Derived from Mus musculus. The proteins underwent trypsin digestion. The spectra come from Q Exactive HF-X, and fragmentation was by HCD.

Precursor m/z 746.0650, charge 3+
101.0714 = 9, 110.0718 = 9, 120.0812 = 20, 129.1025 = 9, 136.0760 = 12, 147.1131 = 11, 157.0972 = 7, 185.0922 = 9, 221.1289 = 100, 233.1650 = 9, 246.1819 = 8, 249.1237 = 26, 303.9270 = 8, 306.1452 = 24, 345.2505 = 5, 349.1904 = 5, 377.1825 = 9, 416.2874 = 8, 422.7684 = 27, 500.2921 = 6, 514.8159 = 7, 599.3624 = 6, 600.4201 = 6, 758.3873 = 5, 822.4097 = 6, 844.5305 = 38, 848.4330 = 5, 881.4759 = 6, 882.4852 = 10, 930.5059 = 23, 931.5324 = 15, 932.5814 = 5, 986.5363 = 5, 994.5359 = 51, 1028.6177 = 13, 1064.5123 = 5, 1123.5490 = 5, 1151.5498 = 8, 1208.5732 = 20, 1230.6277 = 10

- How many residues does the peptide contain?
  22 residues in total.

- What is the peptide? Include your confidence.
  TFGAPRPYSSSGPSPFALAVVK (very strong, 99%)

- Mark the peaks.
  147.1131 is y1, 246.1819 is y2, 345.2505 is y3, 416.2874 is y4, 844.5305 is y8, 422.7684 is y8^2, 1028.6177 is y10, 514.8159 is y10^2, 930.5059 is y18^2, 994.5359 is y20^2, 249.1237 is b2, 306.1452 is b3, 377.1825 is b4, 1064.5123 is b10, 1151.5498 is b11, 1208.5732 is b12, 129.1025 is y1-H2O, 221.1289 is a2, 349.1904 is a4, 1123.5490 is a11, 157.0972 is int(PS-CO), 185.0922 is int(PS), 120.0812 is Imm-F, 136.0760 is Imm-Y

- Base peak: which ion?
  m/z 221.1289 is labelled a2, which refers to the first 2 residues (TF), charge 1+, minus CO.